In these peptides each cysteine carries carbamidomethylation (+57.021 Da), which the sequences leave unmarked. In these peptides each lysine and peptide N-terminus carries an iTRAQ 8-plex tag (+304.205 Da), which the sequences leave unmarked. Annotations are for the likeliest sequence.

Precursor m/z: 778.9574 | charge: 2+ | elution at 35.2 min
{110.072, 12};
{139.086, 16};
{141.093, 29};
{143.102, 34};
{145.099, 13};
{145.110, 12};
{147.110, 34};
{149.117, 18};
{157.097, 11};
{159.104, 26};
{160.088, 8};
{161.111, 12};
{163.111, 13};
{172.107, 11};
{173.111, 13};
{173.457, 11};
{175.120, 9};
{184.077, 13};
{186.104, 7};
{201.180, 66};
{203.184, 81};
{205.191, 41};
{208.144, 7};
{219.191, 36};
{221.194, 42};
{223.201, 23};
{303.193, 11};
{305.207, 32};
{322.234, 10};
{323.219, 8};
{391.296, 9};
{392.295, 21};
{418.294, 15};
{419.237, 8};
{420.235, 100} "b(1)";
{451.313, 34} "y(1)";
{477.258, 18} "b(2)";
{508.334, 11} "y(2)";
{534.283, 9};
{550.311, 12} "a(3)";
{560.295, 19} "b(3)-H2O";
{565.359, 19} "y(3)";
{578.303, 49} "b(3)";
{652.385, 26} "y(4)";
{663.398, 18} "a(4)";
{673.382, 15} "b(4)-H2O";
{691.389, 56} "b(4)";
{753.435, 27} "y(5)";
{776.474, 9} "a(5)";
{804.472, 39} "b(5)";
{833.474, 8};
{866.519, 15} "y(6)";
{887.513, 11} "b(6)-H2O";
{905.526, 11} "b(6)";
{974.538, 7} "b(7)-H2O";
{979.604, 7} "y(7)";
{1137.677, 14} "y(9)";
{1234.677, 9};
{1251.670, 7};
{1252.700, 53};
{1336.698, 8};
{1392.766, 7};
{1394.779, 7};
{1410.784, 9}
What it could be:
1) DGTLLTSGGK, probability 0.99
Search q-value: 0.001
Measured neutral mass: 1555.900 Da

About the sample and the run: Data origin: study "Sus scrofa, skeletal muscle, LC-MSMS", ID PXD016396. Taxon: Sus scrofa domesticus. The sample: run type: fraction series; strain: Duroc x Landrace x Large White crossbred; material: longissimus dorsi skeletal muscle; multiplexed diets: control (1.31% lysine), lysine deficiency (0.83% lysine), lysine rescue, pooled reference; fraction: 12. Proteins were proteolysed with trypsin. Instrument and fragmentation method: Orbitrap Fusion, HCD.